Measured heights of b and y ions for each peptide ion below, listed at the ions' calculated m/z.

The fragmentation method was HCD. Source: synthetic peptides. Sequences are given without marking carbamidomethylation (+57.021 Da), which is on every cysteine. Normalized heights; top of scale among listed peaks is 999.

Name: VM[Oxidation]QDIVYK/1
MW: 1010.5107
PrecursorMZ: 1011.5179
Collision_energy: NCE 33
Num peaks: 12
147.113 100 y1
247.111 440 b2
310.176 370 y2
375.170 220 b3
409.245 420 y3
490.197 999 b4
522.329 280 y4
603.281 579 b5
637.356 150 y5
702.349 200 b6
765.414 130 y6
865.412 40 b7

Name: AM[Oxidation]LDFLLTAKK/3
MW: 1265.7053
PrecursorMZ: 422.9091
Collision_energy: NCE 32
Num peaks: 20
147.113 210 y1
219.080 330 b2
224.150 80 y4²⁺
275.208 350 y2
280.692 60 y5²⁺
332.164 80 b3
337.234 10 y6²⁺
346.245 320 y3
410.768 40 y7²⁺
447.191 240 b4
447.293 999 y4
468.282 50 y8²⁺
524.824 20 y9²⁺
560.377 689 y5
594.259 270 b5
598.341 20 y10²⁺
673.461 190 y6
707.343 70 b6
820.529 140 y7
935.556 140 y8

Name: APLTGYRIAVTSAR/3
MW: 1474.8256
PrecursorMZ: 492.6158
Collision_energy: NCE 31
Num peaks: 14
169.097 130 b2
175.119 40 y1
282.181 20 b3
434.236 40 y4
436.753 10 b8²⁺
437.267 10 y8²⁺
518.799 30 y9²⁺
533.304 20 y5
547.309 260 y10²⁺
597.833 999 y11²⁺
604.341 20 y6
654.375 809 y12²⁺
702.902 160 y13²⁺
717.425 20 y7

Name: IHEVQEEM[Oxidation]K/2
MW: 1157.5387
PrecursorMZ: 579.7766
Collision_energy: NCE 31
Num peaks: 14
147.113 130 y1
251.150 919 b2
294.148 170 y2
380.193 360 b3
423.191 30 y3
479.261 80 b4
523.235 999 y8²⁺
552.233 80 y4
607.320 40 b5
680.292 100 y5
736.362 80 b6
779.360 270 y6
865.405 90 b7
908.403 549 y7

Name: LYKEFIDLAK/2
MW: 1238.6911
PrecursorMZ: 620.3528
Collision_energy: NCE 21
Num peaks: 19
147.113 100 y1
218.150 70 y2
277.155 190 b2
331.234 180 y3
405.250 90 b3
446.261 90 y4
482.279 999 y8²⁺
534.292 120 b4
559.345 50 y5
563.811 340 y9²⁺
681.361 60 b5
706.413 200 y6
794.445 50 b6
835.456 480 y7
909.472 170 b7
963.551 470 y8
1022.556 40 b8
1093.593 110 b9
1126.614 40 y9